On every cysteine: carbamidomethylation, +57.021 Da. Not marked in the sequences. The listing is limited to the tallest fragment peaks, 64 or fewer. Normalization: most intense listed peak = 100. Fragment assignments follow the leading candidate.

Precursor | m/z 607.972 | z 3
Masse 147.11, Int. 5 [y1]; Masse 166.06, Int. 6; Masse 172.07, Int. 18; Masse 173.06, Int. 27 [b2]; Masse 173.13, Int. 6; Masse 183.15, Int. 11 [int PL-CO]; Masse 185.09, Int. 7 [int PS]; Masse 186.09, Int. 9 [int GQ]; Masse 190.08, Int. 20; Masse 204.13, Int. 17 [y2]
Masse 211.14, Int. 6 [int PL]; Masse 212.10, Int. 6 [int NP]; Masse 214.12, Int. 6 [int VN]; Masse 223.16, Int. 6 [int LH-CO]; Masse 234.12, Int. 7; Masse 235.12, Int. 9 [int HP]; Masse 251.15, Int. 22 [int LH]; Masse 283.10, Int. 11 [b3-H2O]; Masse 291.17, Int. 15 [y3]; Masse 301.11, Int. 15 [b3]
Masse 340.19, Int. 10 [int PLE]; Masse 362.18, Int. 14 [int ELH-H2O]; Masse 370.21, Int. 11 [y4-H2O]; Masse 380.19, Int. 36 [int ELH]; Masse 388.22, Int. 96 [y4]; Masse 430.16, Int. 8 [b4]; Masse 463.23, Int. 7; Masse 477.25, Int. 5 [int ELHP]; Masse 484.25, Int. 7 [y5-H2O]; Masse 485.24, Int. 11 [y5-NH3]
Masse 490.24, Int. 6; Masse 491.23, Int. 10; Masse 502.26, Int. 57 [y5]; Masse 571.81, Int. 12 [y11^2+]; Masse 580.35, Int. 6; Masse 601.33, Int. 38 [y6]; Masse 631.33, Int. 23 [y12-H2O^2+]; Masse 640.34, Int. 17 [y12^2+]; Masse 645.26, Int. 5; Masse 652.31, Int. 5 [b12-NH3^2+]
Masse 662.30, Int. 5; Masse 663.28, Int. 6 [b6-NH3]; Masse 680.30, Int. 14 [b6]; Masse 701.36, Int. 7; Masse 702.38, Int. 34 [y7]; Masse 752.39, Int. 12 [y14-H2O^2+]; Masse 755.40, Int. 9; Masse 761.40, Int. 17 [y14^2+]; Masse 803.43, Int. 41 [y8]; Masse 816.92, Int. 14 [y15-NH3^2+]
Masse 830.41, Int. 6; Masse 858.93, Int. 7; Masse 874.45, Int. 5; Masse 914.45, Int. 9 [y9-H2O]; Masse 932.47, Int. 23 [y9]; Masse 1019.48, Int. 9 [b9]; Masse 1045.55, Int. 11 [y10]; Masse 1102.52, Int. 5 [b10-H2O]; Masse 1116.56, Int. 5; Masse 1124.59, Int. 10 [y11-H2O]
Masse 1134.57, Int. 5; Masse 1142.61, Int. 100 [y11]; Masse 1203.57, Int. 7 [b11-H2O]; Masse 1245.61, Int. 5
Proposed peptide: DGQELHPLETTVNPSGK [secure]
Monoisotopic mass: 1820.8905 Da; Backbone bonds with an ion: 15 of 16; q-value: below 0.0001; Measured neutral mass: 1820.894 Da

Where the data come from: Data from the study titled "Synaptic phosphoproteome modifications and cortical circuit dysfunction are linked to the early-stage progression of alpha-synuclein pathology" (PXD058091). Sampled organism(s): Mus musculus. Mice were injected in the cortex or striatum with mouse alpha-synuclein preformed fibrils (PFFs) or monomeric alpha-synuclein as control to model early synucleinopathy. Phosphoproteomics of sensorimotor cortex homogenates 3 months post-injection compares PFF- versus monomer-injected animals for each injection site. Cortex homogenized in ammonium bicarbonate with inhibitors, acetone precipitated, reduced/alkylated (iodoethanol), barocycler trypsin digestion, C18 desalting, PolyMAC phosphopeptide enrichment; nanoLC C18 160-min gradient, Orbitrap Fusion Lumos DDA HCD. Conditions of this sample: strain: C57; material: sensorimotor cortex homogenate; treatment: alpha-synuclein preformed fibrils; time: 3 months post-injection; extract: phosphopeptide enrichment (PolyMAC). Protease for the digest: trypsin. Fragmentation by HCD; spectra measured on Orbitrap Fusion Lumos.